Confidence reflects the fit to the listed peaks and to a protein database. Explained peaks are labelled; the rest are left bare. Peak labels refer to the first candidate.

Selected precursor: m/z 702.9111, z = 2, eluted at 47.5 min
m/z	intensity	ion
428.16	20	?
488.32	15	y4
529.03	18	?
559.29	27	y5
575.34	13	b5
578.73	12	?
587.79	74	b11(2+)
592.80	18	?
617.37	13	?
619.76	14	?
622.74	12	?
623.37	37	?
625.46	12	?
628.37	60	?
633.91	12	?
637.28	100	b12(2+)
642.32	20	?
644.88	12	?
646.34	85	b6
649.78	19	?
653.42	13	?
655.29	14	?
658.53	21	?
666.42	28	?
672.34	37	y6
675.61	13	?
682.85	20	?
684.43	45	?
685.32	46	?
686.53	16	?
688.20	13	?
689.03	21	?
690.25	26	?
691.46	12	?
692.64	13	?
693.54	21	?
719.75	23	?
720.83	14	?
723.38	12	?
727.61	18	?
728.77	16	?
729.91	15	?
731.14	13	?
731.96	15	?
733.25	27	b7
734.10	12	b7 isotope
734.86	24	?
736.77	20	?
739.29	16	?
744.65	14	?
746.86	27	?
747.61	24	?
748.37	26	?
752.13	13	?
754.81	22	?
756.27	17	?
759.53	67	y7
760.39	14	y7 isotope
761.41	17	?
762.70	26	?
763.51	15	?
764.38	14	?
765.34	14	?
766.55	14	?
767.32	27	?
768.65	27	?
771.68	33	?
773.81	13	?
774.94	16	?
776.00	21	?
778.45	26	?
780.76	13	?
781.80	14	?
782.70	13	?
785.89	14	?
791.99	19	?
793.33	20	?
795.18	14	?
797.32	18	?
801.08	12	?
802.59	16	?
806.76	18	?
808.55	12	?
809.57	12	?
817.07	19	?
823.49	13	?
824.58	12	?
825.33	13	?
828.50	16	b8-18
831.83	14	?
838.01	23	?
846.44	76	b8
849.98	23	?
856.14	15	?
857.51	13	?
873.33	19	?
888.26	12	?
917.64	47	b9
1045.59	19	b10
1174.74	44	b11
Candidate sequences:
  GYLKIASLAQEVL (0.99)
Mods: none
Precursor error: +3.7 ppm
Bonds covered: 8 of 12
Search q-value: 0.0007
Source protein: Large ribosomal subunit protein uL14 (rplN, Q4AAF0)
Position in protein: 110-122
Organism: Mesomycoplasma hyopneumoniae
Order not shown by the fragments: G1-I5

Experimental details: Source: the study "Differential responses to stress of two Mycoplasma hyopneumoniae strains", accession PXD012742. Species listed for the study: Mesomycoplasma hyopneumoniae J and Mesomycoplasma hyopneumoniae 7448. Sample details: strain: 7448; treatment: control (no stress). Protease for the digest: trypsin. Instrument used: LTQ Orbitrap Elite. Fragmentation used: CID. Fragment masses are of low resolution, good to about 0.5 m/z.